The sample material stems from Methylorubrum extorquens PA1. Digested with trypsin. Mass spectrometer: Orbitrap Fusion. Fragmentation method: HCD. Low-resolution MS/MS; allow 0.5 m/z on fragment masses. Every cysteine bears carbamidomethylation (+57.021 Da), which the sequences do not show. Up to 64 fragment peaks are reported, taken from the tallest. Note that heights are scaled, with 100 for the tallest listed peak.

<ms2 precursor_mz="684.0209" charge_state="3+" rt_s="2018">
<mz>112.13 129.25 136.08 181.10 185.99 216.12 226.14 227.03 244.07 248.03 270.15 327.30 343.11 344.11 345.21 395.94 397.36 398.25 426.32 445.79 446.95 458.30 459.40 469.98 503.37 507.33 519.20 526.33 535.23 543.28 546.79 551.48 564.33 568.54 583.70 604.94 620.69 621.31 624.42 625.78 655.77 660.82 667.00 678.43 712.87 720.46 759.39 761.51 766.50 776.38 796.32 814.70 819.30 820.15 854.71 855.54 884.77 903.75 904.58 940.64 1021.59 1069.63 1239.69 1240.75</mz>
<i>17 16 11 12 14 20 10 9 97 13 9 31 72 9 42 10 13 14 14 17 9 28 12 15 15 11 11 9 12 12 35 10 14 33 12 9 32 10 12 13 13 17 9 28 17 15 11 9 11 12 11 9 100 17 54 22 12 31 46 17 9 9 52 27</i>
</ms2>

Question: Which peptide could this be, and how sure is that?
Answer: NEVAPTQAPEAKPSGDIPTK
ID confidence: 99%

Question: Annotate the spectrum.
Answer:
* 216.12 = a2
* 226.14 = b2-H2O
* 244.07 = b2
* 248.03 = y2
* 343.11 = b3
* 345.21 = y3
* 458.30 = y4
* 507.33 = y10^2
* 519.20 = b10^2
* 620.69 = y12^2
* 655.77 = y13^2
* 761.51 = y15-H2O^2
* 819.30 = y16^2
* 854.71 = y17^2
* 903.75 = y18^2
* 1239.69 = y12
* 1240.75 = y12 isotope